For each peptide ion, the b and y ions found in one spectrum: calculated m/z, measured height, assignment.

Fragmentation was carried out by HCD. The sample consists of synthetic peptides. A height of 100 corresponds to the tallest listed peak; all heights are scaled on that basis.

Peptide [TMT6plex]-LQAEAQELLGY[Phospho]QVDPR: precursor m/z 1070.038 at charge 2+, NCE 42
(175.119,30) = y(1);(272.172,100) = y(2);
(343.254,14) = b(1);(471.313,14) = b(2);
(542.350,6) = b(3);(671.393,12) = b(4);
(742.430,6) = b(5);(870.488,6) = b(6);
(999.531,8) = b(7);(1112.615,3) = b(8)

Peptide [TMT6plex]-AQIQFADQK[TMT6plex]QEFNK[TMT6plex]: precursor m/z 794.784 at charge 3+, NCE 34
(301.207,59) = b(1);(376.276,35) = y(1);
(429.266,96) = b(2);(490.319,27) = y(2);
(542.350,41) = b(3);(626.377,15) = y(6)^2;
(637.387,33) = y(3);(670.409,39) = b(4);
(690.406,100) = y(7)^2;(744.932,16) = b(9)^2;
(747.919,9) = y(8)^2;(766.430,22) = y(4);
(783.438,14) = y(9)^2;(808.962,8) = b(10)^2;
(817.477,18) = b(5);(856.972,14) = y(10)^2;
(873.483,16) = b(11)^2;(888.514,13) = b(6);
(894.488,19) = y(5);(921.002,15) = y(11)^2;
(947.017,5) = b(12)^2;(977.544,11) = y(12)^2;
(1003.541,48) = b(7);(1004.039,6) = b(13)^2;
(1041.573,10) = y(13)^2;(1131.600,5) = b(8);
(1251.746,3) = y(6)

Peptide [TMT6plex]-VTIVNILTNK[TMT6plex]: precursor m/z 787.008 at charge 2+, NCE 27
(329.239,100) = b(1);(376.276,27) = y(1);
(430.286,38) = b(2);(490.319,32) = y(2);
(543.370,58) = b(3);(591.366,55) = y(3);
(642.439,60) = b(4);(704.450,62) = y(4);
(756.482,36) = b(5);(817.534,23) = y(5);
(869.566,54) = b(6);(931.577,54) = y(6);
(982.650,31) = b(7);(1030.646,39) = y(7);
(1083.698,11) = b(8);(1143.730,19) = y(8);
(1197.740,9) = b(9);(1244.778,45) = y(9)

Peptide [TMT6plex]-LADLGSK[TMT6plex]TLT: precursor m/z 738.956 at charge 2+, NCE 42
(343.254,40) = b(1);(414.291,20) = b(2);
(529.318,100) = b(3);(572.361,12) = b(7)^2;
(622.884,11) = b(8)^2;(642.402,14) = b(4);
(679.426,5) = b(9)^2;(691.455,6) = y(4);
(699.424,20) = b(5);(778.487,9) = y(5);
(786.456,13) = b(6);(835.509,14) = y(6);
(948.593,22) = y(7);(1063.620,11) = y(8);
(1134.657,14) = y(9)

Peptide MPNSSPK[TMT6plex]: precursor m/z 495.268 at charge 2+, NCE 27
(229.101,13) = b(2);(343.143,15) = b(3);
(376.276,10) = y(1);(429.748,97) = y(6)^2;
(430.175,12) = b(4);(473.328,100) = y(2);
(517.208,15) = b(5);(560.361,29) = y(3);
(647.393,22) = y(4);(761.435,23) = y(5);
(858.488,5) = y(6)

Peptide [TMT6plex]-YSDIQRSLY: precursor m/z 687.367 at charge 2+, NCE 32
(182.081,6) = y(1);(295.165,4) = y(2);
(393.234,13) = b(1);(480.266,6) = b(2);
(496.772,25) = b(6)^2;(538.298,4) = y(4);
(540.288,17) = b(7)^2;(595.292,100) = b(3);
(596.830,17) = b(8)^2;(666.357,6) = y(5);
(708.377,37) = b(4);(779.441,71) = y(6);
(836.435,21) = b(5);(894.468,8) = y(7);
(981.500,25) = y(8)

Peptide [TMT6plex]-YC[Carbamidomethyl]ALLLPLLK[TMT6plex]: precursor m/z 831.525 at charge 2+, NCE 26
(376.276,23) = y(1);(393.234,17) = b(1);
(489.360,10) = y(2);(553.264,9) = b(2);
(602.444,2) = y(3);(624.301,12) = b(3);
(699.497,100) = y(4);(737.385,25) = b(4);
(812.581,34) = y(5);(850.469,41) = b(5);
(925.665,19) = y(6);(963.553,77) = b(6);
(1038.749,7) = y(7);(1109.786,6) = y(8);
(1173.690,5) = b(8);(1269.817,8) = y(9);
(1286.774,6) = b(9)